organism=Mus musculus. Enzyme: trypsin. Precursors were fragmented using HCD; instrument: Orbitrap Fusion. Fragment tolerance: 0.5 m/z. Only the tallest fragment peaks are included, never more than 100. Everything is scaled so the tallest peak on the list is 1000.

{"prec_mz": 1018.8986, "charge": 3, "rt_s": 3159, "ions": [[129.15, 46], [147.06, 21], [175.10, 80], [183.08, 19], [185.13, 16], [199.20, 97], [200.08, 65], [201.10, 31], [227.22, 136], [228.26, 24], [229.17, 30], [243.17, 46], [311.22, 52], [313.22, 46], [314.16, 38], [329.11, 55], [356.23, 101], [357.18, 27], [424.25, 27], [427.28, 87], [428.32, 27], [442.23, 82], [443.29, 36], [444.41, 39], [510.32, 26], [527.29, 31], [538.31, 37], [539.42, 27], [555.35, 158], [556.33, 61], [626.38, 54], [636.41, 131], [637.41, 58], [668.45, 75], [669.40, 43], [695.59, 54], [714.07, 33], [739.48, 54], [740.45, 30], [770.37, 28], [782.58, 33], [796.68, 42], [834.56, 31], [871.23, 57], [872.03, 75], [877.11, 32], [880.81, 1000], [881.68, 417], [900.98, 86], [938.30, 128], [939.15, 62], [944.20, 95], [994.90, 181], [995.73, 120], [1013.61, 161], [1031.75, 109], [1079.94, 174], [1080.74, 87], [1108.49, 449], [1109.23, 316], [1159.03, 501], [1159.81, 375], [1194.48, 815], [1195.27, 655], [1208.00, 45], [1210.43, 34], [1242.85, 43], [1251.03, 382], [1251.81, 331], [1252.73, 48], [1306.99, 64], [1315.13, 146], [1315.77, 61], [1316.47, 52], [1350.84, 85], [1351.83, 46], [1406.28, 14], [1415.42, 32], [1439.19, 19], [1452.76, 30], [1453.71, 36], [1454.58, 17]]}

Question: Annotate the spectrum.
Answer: y1 +R (175.10); y5 (636.41); y13^2 (782.58); y15^2 +PV (880.81); y16^2 +D (938.30); y17^2 +I (994.90); y19^2 +GI (1079.94); y20^2 +G (1108.49); y21^2 +T (1159.03); y22^2 +A (1194.48); y23^2 +I (1251.03); y24^2 +Q (1315.13); b2 +LL (227.22); b3 +E (356.23); b4 +A (427.28); b5 +Q (555.35); b6 +I (668.45); b7 +A (739.48); b23^2 (1210.43); b5-NH3 (538.31); a2 (199.20); b3+i (357.18); b4+i (428.32); b5+i (556.33); y5+i (637.41); b6+i (669.40); b7+i (740.45)

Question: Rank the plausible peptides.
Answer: LLEAQIATGGIIDPVHSHRVPVDVAYKR
Probability: 0.99

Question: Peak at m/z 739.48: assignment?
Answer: At m/z 739.48 the ion is b7, which denotes the first 7 residues (LLEAQIA), charge 1+.

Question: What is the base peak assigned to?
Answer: The ion y15^2 accounts for m/z 880.81: the last 15 residues (PVHSHRVPVDVAYKR), charge 2+.

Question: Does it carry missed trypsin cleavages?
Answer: Yes, 2; the enzyme did not cut after R19 and K27.